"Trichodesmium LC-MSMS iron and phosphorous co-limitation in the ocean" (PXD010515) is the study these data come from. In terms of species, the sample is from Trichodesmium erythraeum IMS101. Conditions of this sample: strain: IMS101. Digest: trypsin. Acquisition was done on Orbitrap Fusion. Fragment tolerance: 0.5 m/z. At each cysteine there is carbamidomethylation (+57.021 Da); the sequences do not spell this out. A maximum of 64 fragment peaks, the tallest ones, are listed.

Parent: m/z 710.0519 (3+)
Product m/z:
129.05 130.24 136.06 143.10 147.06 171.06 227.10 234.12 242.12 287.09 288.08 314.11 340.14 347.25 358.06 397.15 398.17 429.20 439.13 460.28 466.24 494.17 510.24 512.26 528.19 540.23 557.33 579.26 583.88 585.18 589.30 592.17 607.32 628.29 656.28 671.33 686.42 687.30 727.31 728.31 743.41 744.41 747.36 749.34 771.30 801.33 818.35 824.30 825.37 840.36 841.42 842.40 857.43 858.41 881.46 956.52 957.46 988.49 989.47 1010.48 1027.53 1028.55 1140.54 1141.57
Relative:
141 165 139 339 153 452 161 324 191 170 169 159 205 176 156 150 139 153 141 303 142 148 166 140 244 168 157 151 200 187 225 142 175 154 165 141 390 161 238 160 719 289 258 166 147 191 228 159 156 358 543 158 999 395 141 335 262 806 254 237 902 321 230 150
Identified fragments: y1 +K 147.06, y2 +S 234.12, y3 +L 347.25, y4 +L 460.28, y5 +E 589.30, y6 +P 686.42, y7 +G 743.41, y8 +N 857.43, y9 +V 956.52, y10 +A 1027.53, y11 +I 1140.54, b2 +AV 171.06, b3 +A 242.12, b6 +SQA 528.19, b7 +Q 656.28, b8 +A 727.31, b9 +N 841.42, b10 +F 988.49, y1-H2O 129.05, y10-NH3 1010.48, b5-H2O 439.13, b6-H2O 510.24, a2 143.10, a7 628.29, a5 or y8++ 429.20, y6 M+1 687.30, y7 M+1 744.41, b9 M+1 842.40, y8 M+1 858.41, y9 M+1 957.46, b10 M+1 989.47, y10 M+1 1028.55, y11 M+1 1141.57
Peptide: AVASQAQANFIAVNGPELLSK
Posterior probability: 99%
Elemental formula: C94H154N26O30; Monoisotopic mass: 2127.1324 Da; Precursor mass error: +0.7 ppm; Explained intensity: 67%; Cleavages seen: 17 of 20; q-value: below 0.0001; Precursor neutral mass: 2127.134 Da